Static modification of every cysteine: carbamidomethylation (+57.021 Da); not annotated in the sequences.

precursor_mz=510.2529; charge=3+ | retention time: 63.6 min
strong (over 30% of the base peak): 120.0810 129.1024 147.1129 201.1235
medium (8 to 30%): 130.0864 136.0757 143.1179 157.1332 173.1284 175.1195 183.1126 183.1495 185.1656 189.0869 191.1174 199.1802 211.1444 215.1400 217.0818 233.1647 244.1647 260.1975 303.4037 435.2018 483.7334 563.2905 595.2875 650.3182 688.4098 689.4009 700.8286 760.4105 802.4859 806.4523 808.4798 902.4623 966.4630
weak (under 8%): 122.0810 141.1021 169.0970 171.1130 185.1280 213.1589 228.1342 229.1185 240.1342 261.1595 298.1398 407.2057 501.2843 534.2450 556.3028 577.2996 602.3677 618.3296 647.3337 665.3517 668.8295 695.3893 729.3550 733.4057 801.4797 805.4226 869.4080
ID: KPAEHPPYSDM(ox)IK
Probability correct: 90%
Molecular formula: C68H105N17O21S
Monoisotopic mass: 1527.7392 Da
Mass error: -1.5 ppm
Share of listed intensity explained: 31%
Bond coverage: 5 of 12
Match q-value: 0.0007
Measured neutral mass: 1527.737 Da
Peak assignments:
147.1129 → y1
260.1975 → y2
869.4080 → y7
435.2018 → y7++
966.4630 → y8
483.7334 → y8++
700.8286 → y12++
563.2905 → b5
129.1024 → y1-H2O
130.0864 → y1-NH3
668.8295 → y12-CH4SO++
902.4623 → b8-H2O
136.0757 → imm Y

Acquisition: Digest: trypsin. The technique used to fragment the peptides was HCD.